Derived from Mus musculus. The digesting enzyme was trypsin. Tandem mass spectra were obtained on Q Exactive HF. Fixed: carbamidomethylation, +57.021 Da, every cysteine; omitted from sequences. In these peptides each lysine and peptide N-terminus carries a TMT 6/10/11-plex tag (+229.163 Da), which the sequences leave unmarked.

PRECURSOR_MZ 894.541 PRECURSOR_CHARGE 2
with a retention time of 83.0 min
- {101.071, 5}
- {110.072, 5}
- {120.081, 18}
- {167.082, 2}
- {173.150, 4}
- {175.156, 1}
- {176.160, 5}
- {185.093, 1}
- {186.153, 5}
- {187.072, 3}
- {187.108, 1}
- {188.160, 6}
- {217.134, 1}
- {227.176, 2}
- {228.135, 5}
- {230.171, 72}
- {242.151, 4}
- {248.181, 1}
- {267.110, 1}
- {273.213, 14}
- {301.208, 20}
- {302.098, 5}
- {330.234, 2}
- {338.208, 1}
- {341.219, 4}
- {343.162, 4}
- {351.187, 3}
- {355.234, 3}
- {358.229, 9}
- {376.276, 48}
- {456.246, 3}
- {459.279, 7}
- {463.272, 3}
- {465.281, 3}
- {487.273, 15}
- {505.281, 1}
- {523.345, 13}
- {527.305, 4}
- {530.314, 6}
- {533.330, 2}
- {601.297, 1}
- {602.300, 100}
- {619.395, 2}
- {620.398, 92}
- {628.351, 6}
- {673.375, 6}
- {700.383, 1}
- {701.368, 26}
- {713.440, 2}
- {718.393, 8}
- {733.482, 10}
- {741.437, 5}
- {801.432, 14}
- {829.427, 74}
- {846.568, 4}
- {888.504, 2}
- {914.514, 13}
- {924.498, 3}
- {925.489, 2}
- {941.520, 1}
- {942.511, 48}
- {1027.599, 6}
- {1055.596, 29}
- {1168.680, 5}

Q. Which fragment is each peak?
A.
- 602.300: b4
- 620.398: y3
- 829.427: b6
- 230.171: whole tag
- 376.276: y1
- 942.511: b7
- 1055.596: b8
- 701.368: b5
- 301.208: b1
- 120.081: imm(F)
- 487.273: b3
- 801.432: a6
- 273.213: a1
- 523.345: y2
- 914.514: a7
- 733.482: y4
- 358.229: b2
- 459.279: a3
- 673.375: a5
- 1027.599: a8
- 302.098: int GED
- 101.071: imm(Q)
- 1168.680: b9
- 228.135: int VQ
- 341.219: int VQL
- 242.151: int QL
- 343.162: int DVQ
- 846.568: y5
- 355.234: int QLL
- 924.498: b7-H2O
- 456.246: int DVQL
- 187.072: int GE
- 227.176: int LL
- 925.489: b7-NH3
- 330.234: a2

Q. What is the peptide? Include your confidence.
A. AGEDVQLLIPFK
Chance of being right: 0.99

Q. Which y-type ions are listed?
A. y1, y2, y3, y4 and y5.